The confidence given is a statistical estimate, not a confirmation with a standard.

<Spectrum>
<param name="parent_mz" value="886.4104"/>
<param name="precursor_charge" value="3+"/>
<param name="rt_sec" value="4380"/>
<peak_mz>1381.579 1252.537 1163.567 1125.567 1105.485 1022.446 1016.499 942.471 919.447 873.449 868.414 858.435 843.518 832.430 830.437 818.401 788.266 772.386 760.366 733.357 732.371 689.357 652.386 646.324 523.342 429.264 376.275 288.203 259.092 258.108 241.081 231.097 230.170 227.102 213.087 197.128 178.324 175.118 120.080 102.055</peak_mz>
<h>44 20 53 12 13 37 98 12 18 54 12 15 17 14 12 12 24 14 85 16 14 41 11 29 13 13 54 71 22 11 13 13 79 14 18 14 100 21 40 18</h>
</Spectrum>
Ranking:
1. [TMT6plex]-VDSDNLC[Methylthio]TEEIFPTEGAGTDLR, probability 0.99
Modified residues: a TMT 6/10/11-plex tag on the N-terminus and methylthio (MMTS) blocking on C7
Elemental formula: C108[13C]4H178N27[15N]O42S2
Error: -4.0 ppm
Intensity explained: 69%
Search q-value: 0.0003
Source protein: NADH-ubiquinone oxidoreductase 75 kDa subunit, mitochondrial (Ndufs1, Q91VD9)
Protein positions: 361-382
Protein's organism: Mus musculus
Fragment annotation:
| m/z | ion |
|---|---|
| 102.055 | immonium E |
| 120.080 | immonium F |
| 175.118 | y1 |
| 213.087 | internal-TE-18 |
| 230.170 | tag ion |
| 231.097 | internal-TE |
| 241.081 | internal-EE-18 |
| 258.108 | internal-EGA |
| 259.092 | internal-EE |
| 288.203 | y2 |
| 646.324 | b4 |
| 689.357 | y7 |
| 732.371 | a5 |
| 760.366 | b5 |
| 818.401 | y8 |
| 873.449 | b6 |
| 919.447 | y9 |
| 1016.499 | y10 |
| 1022.446 | b7 |
| 1105.485 | b8-18 |
| 1163.567 | y11 |
| 1252.537 | b9 |
| 1381.579 | b10 |

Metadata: Material from Mus musculus was analysed. Recorded for this sample: strain: C57BL/6J; material: quadriceps muscle; extract: TiO2 phosphopeptide enrichment (acetyl-lysine flow-through); sex: female; mixed groups: young, aged, aged + Corylin, pooled reference. Proteins were digested with trypsin. The mass spectrometer used for acquisition was Orbitrap Fusion Lumos.